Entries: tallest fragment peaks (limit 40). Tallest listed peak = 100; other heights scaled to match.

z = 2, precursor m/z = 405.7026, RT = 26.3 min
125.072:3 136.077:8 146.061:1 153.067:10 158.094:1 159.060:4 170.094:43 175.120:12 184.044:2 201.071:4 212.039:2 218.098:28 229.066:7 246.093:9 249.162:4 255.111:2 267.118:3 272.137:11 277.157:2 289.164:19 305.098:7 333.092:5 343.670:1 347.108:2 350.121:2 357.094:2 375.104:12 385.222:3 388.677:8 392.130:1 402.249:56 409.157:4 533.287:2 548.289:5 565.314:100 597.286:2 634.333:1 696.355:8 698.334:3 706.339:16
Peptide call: NMYINR
Estimated confidence: firm, 99%
Modified residues: none
Formula: C34H55N11O10S
Monoisotopic mass: 809.3854 Da
Matched intensity: 67%
Measured neutral mass: 809.391 Da
Residues the ladder does not order: none
Peaks accounted for: 136.08: imm. Y | 158.09: y1-NH3 | 175.12: y1 | 218.10: a2 | 229.07: b2-NH3 | 246.09: b2 | 249.16: int YI-CO | 272.14: y2-NH3 | 277.16: int YI | 289.16: y2 | 385.22: y3-NH3 | 392.13: b3-NH3 | 402.25: y3 | 409.16: b3 | 548.29: y4-NH3 | 565.31: y4 | 696.36: y5

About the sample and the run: The sample originates from Homo sapiens. Digestion enzyme: trypsin. The fragmentation method was HCD.